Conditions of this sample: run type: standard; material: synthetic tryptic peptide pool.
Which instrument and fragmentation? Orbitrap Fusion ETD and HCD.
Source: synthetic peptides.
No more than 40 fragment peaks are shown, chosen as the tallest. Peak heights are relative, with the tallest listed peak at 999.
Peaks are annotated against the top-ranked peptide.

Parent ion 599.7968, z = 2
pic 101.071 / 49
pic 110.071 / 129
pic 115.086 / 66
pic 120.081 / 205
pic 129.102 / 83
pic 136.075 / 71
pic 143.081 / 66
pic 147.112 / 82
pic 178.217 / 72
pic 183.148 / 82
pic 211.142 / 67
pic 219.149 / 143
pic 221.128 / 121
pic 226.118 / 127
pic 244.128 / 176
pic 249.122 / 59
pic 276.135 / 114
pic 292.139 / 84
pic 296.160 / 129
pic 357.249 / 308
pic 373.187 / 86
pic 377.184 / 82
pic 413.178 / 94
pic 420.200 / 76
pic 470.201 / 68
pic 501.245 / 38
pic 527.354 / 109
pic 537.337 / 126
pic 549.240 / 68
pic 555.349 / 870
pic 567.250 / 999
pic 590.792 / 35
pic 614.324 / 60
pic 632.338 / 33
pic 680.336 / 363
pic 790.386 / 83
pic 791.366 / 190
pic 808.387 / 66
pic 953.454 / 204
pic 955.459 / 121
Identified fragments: {"y5": 567.250, "y6": 680.336, "imm. F": 120.081, "y7-NH3": 791.366, "b3": 244.128, "imm. H": 110.071, "b3-H2O": 226.118, "y8": 955.459, "int TF-CO": 221.128, "int FQ": 276.135, "y3": 413.178, "b4-H2O": 373.187, "int PGH": 292.139, "y7-H2O": 790.386, "int TFQ": 377.184, "int LP-CO": 183.148, "int PGHQ": 420.200, "y4": 470.201, "y5-H2O": 549.240, "int LP": 211.142, "y7": 808.387, "a2": 115.086, "b2": 143.081, "b6-H2O": 614.324, "int TF": 249.122, "imm. Q": 101.071, "b5-H2O": 501.245, "precursor-H2O++": 590.792, "b6": 632.338}
Plausible peptides:
  AATFQLPGHQE [high]
Error: +1.0 ppm
Matched intensity: 63%
Measured neutral mass: 1197.579 Da